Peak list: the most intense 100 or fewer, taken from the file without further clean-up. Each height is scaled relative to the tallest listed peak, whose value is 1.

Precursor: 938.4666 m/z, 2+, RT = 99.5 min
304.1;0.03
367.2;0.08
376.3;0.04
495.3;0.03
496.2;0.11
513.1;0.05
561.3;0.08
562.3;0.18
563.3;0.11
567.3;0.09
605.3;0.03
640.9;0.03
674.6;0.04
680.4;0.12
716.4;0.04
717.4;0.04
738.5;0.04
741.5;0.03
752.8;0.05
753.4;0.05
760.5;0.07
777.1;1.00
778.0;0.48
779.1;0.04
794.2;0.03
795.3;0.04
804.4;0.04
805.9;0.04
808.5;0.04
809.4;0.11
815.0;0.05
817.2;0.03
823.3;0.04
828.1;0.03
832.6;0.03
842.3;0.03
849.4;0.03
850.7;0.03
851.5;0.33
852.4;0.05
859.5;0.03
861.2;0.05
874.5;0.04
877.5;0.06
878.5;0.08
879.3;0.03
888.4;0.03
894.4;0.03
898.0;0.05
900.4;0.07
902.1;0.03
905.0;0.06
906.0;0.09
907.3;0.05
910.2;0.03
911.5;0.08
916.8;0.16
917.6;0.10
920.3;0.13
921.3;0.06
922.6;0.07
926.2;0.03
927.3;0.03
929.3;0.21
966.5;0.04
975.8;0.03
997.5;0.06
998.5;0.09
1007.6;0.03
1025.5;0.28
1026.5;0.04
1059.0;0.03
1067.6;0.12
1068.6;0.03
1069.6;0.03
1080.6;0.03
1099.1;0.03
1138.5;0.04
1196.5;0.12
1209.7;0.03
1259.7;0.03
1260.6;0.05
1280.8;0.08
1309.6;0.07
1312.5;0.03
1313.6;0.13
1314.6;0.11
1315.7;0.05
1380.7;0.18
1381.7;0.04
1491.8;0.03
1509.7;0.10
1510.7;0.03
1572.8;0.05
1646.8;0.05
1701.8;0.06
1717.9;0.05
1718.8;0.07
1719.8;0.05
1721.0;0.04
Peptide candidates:
#1 [TMT6plex]-HEAIETDIAAYEER, very strong
Modifications: a TMT 6/10/11-plex tag on the N-terminus
Elemental formula: C78[13C]4H127N20[15N]O29
Calculated monoisotopic mass: 1874.9213 Da
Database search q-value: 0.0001
Protein: Spectrin beta chain, non-erythrocytic 1 (SPTBN1, Q01082)
Position in protein: 464-477
Organism: Homo sapiens
Measured neutral mass: 1874.919 Da
Residues the ladder does not order: Y11-E12
Peaks accounted for:
304.1 → y2
367.2 → b1
496.2 → b2
567.3 → b3
680.4 → b4
738.5 → y6
809.4 → b5
851.5 → y7
852.4 → y7 iso1
929.3 → parent-H2O^2
966.5 → y8
997.5 → a7
1025.5 → b7
1026.5 → b7 iso1
1067.6 → y9
1068.6 → y9 iso1
1138.5 → b8
1196.5 → y10
1209.7 → b9
1280.8 → b10
1309.6 → y11
1380.7 → y12
1381.7 → y12 iso1
1491.8 → y13-H2O
1509.7 → y13
1510.7 → y13 iso1
1572.8 → b12
1701.8 → b13

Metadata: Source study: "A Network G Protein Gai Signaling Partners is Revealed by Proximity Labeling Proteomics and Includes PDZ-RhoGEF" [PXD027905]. Origin (species): Homo sapiens. The study used BioID2 proximity labeling in intact cells to find proteins that selectively interact with the GTP-bound (active) form of Gαi1. Biotinylated proteins from cells expressing BioID2-tagged Gαi1 constructs, including a constitutively active mutant, were compared by TMT 10-plex quantitative proteomics. All conditions are multiplexed in one pooled, fractionated sample. The digesting enzyme was trypsin. MS instrument: Orbitrap Fusion | fragmentation: CID. Fragment m/z values are accurate only to about 0.5.